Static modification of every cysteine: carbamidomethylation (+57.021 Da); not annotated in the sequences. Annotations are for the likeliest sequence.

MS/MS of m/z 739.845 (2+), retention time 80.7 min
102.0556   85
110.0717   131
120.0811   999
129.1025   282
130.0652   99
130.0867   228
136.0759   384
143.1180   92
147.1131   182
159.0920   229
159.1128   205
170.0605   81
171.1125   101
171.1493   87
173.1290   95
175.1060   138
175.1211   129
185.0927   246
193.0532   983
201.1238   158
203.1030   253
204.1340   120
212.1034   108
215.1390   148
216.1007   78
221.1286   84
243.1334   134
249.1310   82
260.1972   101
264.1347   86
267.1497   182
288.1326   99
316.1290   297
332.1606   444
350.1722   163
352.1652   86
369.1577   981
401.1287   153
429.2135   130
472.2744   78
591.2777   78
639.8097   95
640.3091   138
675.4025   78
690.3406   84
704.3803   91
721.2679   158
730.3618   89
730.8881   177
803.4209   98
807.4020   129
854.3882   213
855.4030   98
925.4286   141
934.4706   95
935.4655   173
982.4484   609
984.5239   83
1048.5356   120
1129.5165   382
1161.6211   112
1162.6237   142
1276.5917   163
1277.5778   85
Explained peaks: 120.0811 immonium F; 129.1025 y1-H2O; 130.0867 y1-NH3; 136.0759 immonium Y; 147.1131 y1; 175.1060 a2; 185.0927 b2-H2O; 203.1030 b2; 204.1340 y2; 332.1606 b3-H2O; 350.1722 b3; 352.1652 int FFG; 854.3882 y8; 925.4286 y9; 982.4484 y10; 1129.5165 y11; 1276.5917 y12
Possible sequences:
- TTFFGAIGDDSYGK, 0.99
PTMs: none
Molecular formula: C67H95N15O23
Monoisotopic mass: 1477.6725 Da
Cleavages seen: 7 of 13
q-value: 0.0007
Organism: Pristionchus pacificus
Stretches of unproven order: I7-Y12

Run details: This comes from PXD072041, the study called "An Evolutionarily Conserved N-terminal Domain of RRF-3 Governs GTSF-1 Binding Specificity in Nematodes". The study covers Caenorhabditis briggsae and Pristionchus pacificus. Experimental condition: material: whole animals (gravid adults); genotype: wild type; treatment: IgG control (rabbit IgG); time: adult; extract: immunoprecipitation. Proteins were proteolysed with trypsin. Tandem mass spectra were obtained on Q Exactive Plus by means of HCD fragmentation.